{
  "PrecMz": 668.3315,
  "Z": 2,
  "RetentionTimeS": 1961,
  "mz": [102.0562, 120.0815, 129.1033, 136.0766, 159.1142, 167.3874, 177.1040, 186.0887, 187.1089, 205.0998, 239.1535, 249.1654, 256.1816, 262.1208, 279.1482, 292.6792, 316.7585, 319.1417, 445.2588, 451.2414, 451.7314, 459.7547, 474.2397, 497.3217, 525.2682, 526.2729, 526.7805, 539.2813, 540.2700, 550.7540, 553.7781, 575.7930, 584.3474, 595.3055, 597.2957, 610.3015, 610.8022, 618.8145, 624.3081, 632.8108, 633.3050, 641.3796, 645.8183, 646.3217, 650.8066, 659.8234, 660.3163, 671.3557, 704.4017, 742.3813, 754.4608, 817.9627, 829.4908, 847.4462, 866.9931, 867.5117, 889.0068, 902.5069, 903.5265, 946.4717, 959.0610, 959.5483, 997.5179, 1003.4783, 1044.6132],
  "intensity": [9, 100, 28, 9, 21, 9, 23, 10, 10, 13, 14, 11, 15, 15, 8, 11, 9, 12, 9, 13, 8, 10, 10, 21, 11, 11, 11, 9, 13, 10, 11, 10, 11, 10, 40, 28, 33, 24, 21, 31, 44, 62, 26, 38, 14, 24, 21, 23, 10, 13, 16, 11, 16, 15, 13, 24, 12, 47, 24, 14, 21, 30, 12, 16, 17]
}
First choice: TDKLMGGMGQAAR
Certainty: 90%
Calculated mass: 1334.6435 Da
Bonds covered: 3 of 12
Protein match: Tail tape measure protein (C3Y92_13895, A0A4P6HNM6)
Position in protein: 63-75
Measured neutral mass: 1334.648 Da
Order not fixed by the main ion series: T1-G6, M8-G9, Q10-R13
Ions assigned: y4 at 445.2588; y6 at 633.3050; b6 at 646.3217; precursor-NH3++ at 659.8234

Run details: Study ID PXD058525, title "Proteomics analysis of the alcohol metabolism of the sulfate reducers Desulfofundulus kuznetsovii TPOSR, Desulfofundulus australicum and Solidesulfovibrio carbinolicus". Conditions of this sample: material: cells; genotype: wild type; treatment: electron donor: ethanol; dose: 20 mM; medium: sulfate basal medium with cobalt and vitamin B12; time: mid-exponential phase. The proteins underwent trypsin digestion. Instrument: Orbitrap Exploris 480, HCD.